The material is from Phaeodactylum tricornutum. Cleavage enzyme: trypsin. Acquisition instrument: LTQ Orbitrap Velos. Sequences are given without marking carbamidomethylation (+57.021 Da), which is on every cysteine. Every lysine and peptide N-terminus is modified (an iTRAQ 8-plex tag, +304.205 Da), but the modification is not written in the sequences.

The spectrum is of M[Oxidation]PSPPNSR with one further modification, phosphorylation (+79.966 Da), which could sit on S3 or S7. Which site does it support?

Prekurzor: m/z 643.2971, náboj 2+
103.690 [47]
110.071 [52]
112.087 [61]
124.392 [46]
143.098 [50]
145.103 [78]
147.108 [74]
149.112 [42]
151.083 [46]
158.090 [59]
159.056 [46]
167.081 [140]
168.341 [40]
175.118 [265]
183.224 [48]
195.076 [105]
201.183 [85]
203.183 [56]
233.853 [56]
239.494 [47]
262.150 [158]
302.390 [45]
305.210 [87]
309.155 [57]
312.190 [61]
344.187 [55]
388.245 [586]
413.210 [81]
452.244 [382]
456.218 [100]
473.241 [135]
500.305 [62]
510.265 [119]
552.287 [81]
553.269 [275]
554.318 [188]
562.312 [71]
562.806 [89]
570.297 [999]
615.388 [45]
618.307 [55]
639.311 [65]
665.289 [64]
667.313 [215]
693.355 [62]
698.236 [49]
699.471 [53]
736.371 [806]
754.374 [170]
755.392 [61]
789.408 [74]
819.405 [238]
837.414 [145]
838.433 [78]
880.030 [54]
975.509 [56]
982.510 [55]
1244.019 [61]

The site of modification is S3; the peptide is M[Oxidation]PS[Phospho]PPNSR. Supporting ion data: y2 at 262.150, y4 at 473.241 and y5 at 570.297. Fit: S3, not S7.

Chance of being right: 0.99
Fragment assignments: R-NH3 immonium (112.087), y1-NH3 (158.090), y1 (175.118), y2 (262.150), cleaved tag (305.210), internal PPN (309.155), b1 (452.244), y4-NH3 (456.218), y4 (473.241), y5-H2O (552.287), y5-NH3 (553.269), y5 (570.297), y6-H3PO4 (639.311), y7-H3PO4 (736.371)